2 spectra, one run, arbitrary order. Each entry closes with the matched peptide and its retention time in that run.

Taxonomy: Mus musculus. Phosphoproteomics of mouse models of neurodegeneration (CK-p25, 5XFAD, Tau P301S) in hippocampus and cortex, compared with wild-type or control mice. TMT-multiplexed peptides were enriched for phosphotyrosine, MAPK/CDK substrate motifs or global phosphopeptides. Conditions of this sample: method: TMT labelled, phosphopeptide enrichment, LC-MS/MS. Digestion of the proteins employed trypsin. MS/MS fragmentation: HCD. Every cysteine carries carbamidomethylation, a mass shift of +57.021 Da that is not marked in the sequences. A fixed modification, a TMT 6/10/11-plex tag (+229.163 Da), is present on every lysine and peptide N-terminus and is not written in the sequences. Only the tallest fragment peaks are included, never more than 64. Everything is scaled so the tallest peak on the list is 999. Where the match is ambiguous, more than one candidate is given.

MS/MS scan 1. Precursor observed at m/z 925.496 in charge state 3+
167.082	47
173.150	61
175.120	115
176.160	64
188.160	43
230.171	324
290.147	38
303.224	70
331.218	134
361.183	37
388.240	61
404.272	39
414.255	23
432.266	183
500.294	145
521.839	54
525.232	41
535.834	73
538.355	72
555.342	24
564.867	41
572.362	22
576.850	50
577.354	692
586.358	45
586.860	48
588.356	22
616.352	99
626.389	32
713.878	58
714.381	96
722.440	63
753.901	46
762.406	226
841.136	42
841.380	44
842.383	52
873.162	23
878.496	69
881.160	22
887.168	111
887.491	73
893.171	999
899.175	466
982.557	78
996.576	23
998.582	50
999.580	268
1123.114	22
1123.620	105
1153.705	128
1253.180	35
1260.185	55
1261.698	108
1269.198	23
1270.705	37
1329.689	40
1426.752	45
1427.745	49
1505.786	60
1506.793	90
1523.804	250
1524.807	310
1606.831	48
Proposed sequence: TTPSPKT[Phospho]PPGSGEPPKSGER, confident, 99%
Assignments: 175.120 y1, 230.171 intact tag, 303.224 a1, 331.218 b1, 361.183 y3, 404.272 a2, 414.255 b2-H2O, 432.266 b2, 500.294 y7 2+, 525.232 internal PPGSGE, 535.834 b6 2+, 577.354 b7-H3PO4 2+, 588.356 a4, 616.352 b4, 713.878 y12 2+, 714.381 y12 2+ iso1, 762.406 y13 2+, 982.557 y7-NH3, 999.580 y7, 1123.114 y18-H3PO4 2+, 1153.705 b7-H3PO4, 1329.689 y11, 1426.752 y12, 1427.745 y12 iso1, 1505.786 y13-H2O, 1506.793 y13-H2O iso1, 1523.804 y13, 1524.807 y13 iso1, 1606.831 y14-H3PO4
tR = 52.3 min

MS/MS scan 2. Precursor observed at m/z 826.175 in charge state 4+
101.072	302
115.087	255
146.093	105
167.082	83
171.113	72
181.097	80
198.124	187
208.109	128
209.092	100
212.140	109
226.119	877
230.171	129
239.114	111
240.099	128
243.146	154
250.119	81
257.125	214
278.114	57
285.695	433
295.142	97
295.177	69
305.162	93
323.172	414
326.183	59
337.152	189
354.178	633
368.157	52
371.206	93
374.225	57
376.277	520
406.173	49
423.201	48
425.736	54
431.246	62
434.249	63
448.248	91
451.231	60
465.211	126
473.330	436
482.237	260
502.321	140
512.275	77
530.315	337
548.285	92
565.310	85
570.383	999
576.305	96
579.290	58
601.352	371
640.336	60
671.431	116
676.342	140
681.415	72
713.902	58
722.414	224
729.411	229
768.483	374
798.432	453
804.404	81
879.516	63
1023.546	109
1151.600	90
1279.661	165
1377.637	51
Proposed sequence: GSGVAQS[Phospho]PQQQPQQQPPQPQQPTPPK, confident, 99%
Assignments: 101.072 immonium Q, 171.113 internal VA, 198.124 internal PQ-CO, 226.119 internal PQ, 230.171 intact tag, 257.125 internal QQ, 285.695 y3 2+, 323.172 internal QPP, 354.178 internal PQQ, 374.225 b2, 376.277 y1, 431.246 b3, 451.231 internal QQPP, 473.330 y2, 482.237 internal PQQQ, 502.321 a4, 530.315 b4, 548.285 internal PPQPQ, 570.383 y3, 579.290 internal PQQQP, 601.352 b5, 671.431 y4, 676.342 internal PQQQPP, 713.902 y11-NH3 2+, 722.414 y11 2+, 729.411 b6, 768.483 y5, 798.432 b7-H3PO4, 879.516 y6-NH3, 1023.546 b9-H3PO4, 1151.600 b10-H3PO4, 1279.661 b11-H3PO4, 1377.637 b11
tR = 60.7 min